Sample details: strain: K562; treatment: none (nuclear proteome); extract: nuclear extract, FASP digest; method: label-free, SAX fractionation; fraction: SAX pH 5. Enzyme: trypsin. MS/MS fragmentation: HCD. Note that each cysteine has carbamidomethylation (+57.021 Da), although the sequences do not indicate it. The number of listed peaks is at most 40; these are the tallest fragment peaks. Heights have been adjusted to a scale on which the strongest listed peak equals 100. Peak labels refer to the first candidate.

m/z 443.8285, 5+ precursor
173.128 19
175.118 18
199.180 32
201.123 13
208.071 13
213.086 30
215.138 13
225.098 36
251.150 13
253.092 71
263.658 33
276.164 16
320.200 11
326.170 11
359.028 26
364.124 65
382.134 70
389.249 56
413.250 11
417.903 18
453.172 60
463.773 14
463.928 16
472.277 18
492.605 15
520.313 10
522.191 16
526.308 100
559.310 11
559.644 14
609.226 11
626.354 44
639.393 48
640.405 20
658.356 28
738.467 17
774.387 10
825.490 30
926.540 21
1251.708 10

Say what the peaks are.
- y4, 526.308
- b2, 253.092
- b3, 382.134
- b3-H2O, 364.124
- b4, 453.172
- y3, 389.249
- y5, 639.393
- y11^2, 626.354
- a2, 225.098
- y4^2, 263.658
- y7, 825.490
- internal-PD, 213.086
- y8, 926.540
- internal-SL-CO, 173.128
- y11^3, 417.903
- y1, 175.118
- y6, 738.467
- y2, 276.164
- b5-H2O, 522.191
- y13^3, 492.605
- y15^3 13C, 559.644
- y8^2, 463.773
- internal-SL, 201.123
- internal-IH, 251.150
- internal-LT, 215.138
- b6-H2O, 609.226
- y7^2, 413.250
- y15^3, 559.310
- y5^2, 320.200
- internal-PDL, 326.170
- y9^2, 520.313
- y11, 1251.708

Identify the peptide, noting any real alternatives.
HDEASSLSHPDLTSVIHLTR (99%)

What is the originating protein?
Midasin (MDN1, Q9NU22), residues 2907 to 2926.